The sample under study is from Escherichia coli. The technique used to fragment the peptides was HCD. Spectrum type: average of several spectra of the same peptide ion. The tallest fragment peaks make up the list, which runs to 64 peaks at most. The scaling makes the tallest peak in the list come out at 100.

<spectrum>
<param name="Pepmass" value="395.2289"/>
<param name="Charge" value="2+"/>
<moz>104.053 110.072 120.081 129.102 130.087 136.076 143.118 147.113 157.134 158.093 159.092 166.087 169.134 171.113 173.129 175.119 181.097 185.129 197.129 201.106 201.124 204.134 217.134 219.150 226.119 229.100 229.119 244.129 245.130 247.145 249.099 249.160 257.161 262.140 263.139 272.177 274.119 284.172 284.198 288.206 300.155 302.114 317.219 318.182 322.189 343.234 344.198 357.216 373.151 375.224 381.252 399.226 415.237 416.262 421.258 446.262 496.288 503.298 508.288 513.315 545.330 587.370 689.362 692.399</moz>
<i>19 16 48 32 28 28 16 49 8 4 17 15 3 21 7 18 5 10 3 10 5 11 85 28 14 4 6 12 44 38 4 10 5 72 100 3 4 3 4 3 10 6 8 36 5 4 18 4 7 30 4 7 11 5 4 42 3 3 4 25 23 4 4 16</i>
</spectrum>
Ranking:
#1 PFVALDK | 99%
Calculated monoisotopic mass: 788.4432 Da
Taxon: Escherichia coli
Order not fixed by the main ion series: none
Peak assignments: 120.08: imm(F), 129.10: y1-18, 130.09: y1-17, 143.12: int VA-28, 147.11: y1, 157.13: int AL-28, 171.11: int VA, 185.13: int AL, 201.12: int LD-28, 217.13: a2, 219.15: int FV-28, 229.12: int LD, 244.13: y2-18, 245.13: b2, 247.15: int FV, 262.14: y2, 284.20: int VAL, 300.16: int ALD, 318.18: int FVA, 344.20: b3, 357.22: y3-18, 375.22: y3, 399.23: int VALD, 415.24: b4, 446.26: y4, 545.33: y5, 692.40: y6